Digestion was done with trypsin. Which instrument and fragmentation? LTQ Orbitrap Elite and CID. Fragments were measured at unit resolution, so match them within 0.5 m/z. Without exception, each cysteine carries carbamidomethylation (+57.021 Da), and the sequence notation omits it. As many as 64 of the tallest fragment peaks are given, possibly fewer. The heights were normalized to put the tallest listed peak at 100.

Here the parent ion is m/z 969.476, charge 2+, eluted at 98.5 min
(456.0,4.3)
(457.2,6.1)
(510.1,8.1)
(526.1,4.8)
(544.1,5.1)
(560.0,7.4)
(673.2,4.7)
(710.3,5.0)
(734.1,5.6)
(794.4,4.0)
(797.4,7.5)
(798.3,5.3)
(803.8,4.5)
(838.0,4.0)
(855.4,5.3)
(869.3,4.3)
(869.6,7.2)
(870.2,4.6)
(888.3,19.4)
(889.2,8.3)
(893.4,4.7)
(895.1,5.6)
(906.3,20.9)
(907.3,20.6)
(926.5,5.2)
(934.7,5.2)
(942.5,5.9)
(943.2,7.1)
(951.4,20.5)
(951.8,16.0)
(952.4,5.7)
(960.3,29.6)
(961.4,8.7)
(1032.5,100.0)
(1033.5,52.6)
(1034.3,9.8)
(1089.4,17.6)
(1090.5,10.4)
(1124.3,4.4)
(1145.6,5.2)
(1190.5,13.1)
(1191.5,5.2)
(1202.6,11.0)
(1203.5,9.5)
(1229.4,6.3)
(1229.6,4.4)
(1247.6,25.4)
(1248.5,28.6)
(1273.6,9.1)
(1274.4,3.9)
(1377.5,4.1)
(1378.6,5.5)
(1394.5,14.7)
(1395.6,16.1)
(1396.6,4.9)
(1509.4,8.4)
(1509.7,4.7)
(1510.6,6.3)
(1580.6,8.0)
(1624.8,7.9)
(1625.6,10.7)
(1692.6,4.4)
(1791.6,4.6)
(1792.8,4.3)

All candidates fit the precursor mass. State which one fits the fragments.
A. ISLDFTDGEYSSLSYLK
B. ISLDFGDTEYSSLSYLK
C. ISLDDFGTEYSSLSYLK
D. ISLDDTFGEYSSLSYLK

It's C: ISLDDFGTEYSSLSYLK. Compare the matched b and y ions: 9 for A, 10 for B, 13 for C and 11 for D.

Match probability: 0.90
Peaks accounted for: 510.1: y(4) | 526.1: b(5)-H2O | 544.1: b(5) | 673.2: b(6)-H2O | 710.3: y(6) | 797.4: y(7) | 869.6: y(15)^2 | 942.5: y(8)-H2O | 1089.4: y(9) | 1090.5: y(9) M+1 | 1190.5: y(10) | 1191.5: y(10) M+1 | 1229.4: y(11)-H2O | 1247.6: y(11) | 1377.5: y(12)-NH3 | 1394.5: y(12) | 1509.4: y(13) | 1624.8: y(14) | 1791.6: b(16) | 1792.8: b(16) M+1